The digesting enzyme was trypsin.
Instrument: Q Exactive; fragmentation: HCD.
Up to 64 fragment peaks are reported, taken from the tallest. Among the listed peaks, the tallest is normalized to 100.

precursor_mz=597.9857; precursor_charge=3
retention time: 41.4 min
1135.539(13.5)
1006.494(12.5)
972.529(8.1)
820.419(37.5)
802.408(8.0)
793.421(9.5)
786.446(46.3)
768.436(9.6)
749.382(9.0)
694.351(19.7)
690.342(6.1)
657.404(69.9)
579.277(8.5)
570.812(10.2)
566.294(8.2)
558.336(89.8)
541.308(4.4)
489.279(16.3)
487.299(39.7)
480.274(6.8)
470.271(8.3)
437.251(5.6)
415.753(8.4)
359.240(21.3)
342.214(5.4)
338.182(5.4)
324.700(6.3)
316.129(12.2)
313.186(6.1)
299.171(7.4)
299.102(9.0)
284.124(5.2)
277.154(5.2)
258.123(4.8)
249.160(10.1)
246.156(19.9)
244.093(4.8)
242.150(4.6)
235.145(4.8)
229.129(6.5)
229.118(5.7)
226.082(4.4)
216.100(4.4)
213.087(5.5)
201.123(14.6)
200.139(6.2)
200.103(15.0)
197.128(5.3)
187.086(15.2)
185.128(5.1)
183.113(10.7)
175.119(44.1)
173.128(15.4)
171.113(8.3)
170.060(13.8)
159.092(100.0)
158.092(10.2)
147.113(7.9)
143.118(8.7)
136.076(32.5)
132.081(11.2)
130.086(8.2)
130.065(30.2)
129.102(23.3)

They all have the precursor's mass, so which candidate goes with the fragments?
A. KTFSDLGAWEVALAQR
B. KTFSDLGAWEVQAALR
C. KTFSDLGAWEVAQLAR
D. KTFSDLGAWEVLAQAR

Answer: C
The counts of b and y ions that match are 11 for A, 11 for B, 13 for C and 11 for D.

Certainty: 99%
Peak assignments: {"y1": 175.119, "y2": 246.156, "y3": 359.240, "y4": 487.299, "y5": 558.336, "y6": 657.404, "y7": 786.446, "y8": 972.529, "b5": 579.277, "b7": 749.382, "b8": 820.419, "b9": 1006.494, "b10": 1135.539, "y1-NH3": 158.092, "y2-NH3": 229.129, "y3-NH3": 342.214, "y4-NH3": 470.271, "y5-NH3": 541.308, "y7-H2O": 768.436, "b8-H2O": 802.408, "int(LG-CO)": 143.118, "int(LG)": 171.113, "int(LA)": 185.128, "int(AQ)": 200.103, "int(DL-CO)": 201.123, "int(DL)": 229.118, "int(QL)": 242.150, "int(AW)": 258.123, "int(VAQ)": 299.171, "int(AQL)": 313.186, "int(WE)": 316.129, "immonium W": 159.092}